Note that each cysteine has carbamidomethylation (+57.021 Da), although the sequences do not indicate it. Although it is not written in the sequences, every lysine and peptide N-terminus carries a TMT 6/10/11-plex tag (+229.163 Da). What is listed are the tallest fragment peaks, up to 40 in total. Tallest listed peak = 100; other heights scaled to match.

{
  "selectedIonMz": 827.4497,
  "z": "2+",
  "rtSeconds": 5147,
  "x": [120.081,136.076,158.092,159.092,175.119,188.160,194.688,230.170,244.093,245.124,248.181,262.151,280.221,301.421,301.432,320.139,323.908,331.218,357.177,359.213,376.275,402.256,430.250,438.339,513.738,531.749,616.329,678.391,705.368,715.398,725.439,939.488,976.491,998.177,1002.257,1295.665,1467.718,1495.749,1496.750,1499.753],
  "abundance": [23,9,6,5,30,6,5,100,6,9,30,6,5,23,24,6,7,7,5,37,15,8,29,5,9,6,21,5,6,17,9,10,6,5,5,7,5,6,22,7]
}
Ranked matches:
#1 EAWVSSSLFGVSR (0.90)
Modifications: only the fixed ones | Elemental formula: C72[13C]4H117N18[15N]O22 | Monoisotopic mass: 1652.8725 Da | Backbone bonds with an ion: 7 of 12 | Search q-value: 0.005 | Protein: PRELI domain-containing protein 1, mitochondrial (Prelid1, Q8R107) | Location: 129-141 | Protein's organism: Mus musculus | Neutral mass: 1652.885 Da | Order not shown by the fragments: L8-V11
Matched peaks: 120.081 imm(F) | 158.092 y1-NH3+ | 159.092 imm(W) | 175.119 y1+ | 230.170 cleaved tag | 245.124 y2-NH3+ | 262.151 y2+ | 331.218 a1+ | 359.213 b1+ | 402.256 a2+ | 430.250 b2+ | 616.329 b3+ | 678.391 y6+ | 715.398 b4+ | 939.488 y9+ | 976.491 b7+ | 1295.665 y12+

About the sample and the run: The sample was obtained from Mus musculus. Sample details: run type: fraction series; material: hippocampus; time: 12 months of age; extract: RIPA-insoluble fraction (8 M urea, 2% SDS); tmt mix: wild type and N40K transgenic; fraction: 25. The protease used was trypsin. Setup: Q Exactive HF, HCD.